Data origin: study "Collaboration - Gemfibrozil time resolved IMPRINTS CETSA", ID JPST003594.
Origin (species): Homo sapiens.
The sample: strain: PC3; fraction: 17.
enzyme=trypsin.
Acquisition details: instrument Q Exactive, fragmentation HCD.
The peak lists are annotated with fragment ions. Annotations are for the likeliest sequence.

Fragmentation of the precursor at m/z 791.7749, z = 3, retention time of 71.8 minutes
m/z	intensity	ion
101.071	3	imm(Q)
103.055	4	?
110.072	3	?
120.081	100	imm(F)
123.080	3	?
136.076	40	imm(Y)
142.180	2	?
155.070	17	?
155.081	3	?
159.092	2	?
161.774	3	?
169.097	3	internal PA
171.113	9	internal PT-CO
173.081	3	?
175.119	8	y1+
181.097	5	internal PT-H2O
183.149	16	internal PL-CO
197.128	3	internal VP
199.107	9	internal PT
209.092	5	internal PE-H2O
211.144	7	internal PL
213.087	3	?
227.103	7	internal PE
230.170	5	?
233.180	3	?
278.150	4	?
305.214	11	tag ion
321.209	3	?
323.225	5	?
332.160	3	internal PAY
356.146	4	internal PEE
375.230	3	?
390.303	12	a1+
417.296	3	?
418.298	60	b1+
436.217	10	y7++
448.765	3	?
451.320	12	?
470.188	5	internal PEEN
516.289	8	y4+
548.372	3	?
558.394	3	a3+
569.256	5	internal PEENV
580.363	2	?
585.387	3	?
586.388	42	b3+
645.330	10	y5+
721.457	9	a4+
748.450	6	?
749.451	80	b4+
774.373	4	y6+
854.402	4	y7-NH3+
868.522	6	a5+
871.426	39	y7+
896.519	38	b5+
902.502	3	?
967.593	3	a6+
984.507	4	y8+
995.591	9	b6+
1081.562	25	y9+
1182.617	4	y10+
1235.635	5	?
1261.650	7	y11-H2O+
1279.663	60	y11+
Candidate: [TMTpro]-LPAYFVVPTPLPEENVQR (99%)
Mods: a TMTpro tag on the N-terminus
Formula: C105[13C]7H174N24[15N]2O30
Calculated monoisotopic mass: 2372.3065 Da
Bonds covered: 14 of 17
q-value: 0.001
From protein: Myotubularin-related protein 12 (MTMR12, Q9C0I1)
Location: 239-256
Measured neutral mass: 2372.303 Da
Order not shown by the fragments: P2-A3, N15-Q17